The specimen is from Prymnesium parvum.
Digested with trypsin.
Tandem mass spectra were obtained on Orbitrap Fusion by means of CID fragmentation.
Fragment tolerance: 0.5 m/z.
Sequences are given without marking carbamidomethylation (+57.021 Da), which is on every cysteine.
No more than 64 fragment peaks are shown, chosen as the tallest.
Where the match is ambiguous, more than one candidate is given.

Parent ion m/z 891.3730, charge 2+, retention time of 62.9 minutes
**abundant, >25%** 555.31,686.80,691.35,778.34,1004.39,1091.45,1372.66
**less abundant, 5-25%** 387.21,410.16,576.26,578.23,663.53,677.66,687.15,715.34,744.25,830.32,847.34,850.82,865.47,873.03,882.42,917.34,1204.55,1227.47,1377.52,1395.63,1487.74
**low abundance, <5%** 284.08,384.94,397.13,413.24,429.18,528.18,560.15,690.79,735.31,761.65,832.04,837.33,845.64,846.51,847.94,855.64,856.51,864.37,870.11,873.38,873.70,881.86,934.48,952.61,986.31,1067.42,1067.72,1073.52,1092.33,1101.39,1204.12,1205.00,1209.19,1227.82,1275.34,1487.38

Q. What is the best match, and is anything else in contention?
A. MYDPALSSSDCPAPDR
How sure: 0.99

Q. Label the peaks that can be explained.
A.
* 387.21 = y3
* 410.16 = b3
* 555.31 = y5
* 560.15 = b5-H2O
* 578.23 = b5
* 686.80 = y13 2+
* 691.35 = b6
* 715.34 = y6
* 744.25 = y14 2+
* 778.34 = b7
* 830.32 = y7
* 847.34 = b8-H2O
* 865.47 = b8
* 882.42 = parent-H2O 2+
* 917.34 = y8
* 934.48 = b9-H2O
* 1004.39 = y9
* 1067.42 = b10
* 1073.52 = y10-H2O
* 1091.45 = y10
* 1092.33 = y10 13C
* 1204.55 = y11
* 1227.47 = b11
* 1372.66 = y13
* 1377.52 = b13-H2O
* 1395.63 = b13
* 1487.74 = y14

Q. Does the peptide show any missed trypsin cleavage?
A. No.